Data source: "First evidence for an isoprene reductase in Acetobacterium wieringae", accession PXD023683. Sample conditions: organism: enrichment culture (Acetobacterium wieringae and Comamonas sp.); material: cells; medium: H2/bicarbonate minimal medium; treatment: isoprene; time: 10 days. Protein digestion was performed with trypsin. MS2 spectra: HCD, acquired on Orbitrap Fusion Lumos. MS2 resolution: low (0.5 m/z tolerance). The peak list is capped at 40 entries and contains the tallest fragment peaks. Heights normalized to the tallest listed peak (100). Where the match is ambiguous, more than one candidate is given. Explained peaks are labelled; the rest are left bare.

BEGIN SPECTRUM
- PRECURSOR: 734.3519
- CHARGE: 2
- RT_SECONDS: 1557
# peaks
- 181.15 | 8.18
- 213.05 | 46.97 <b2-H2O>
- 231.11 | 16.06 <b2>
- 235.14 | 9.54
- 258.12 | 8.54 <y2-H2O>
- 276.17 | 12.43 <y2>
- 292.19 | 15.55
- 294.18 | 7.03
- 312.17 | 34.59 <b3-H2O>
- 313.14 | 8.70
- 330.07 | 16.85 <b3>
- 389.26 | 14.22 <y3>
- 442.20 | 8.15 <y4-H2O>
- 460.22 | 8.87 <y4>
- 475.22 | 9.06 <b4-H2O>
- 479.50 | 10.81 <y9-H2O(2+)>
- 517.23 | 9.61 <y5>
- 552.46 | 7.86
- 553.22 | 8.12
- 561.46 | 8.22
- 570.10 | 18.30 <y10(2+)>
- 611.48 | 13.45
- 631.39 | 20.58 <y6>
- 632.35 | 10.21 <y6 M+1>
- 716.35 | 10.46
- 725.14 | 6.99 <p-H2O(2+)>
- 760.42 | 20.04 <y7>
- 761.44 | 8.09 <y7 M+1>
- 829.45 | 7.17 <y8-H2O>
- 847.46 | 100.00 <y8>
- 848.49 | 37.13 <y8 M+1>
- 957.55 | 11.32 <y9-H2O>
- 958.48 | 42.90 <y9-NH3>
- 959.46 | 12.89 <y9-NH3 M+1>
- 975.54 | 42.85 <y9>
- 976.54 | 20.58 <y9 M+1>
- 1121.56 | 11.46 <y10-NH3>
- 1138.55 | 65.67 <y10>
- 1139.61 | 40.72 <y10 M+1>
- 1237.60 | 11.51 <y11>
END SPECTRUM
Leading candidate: ETVYQSENGAIEK
Chance of being right: 99%
Mods: none | Precursor mass error: +0.2 ppm | Bond coverage: 10 of 12 | Neutral mass: 1466.689 Da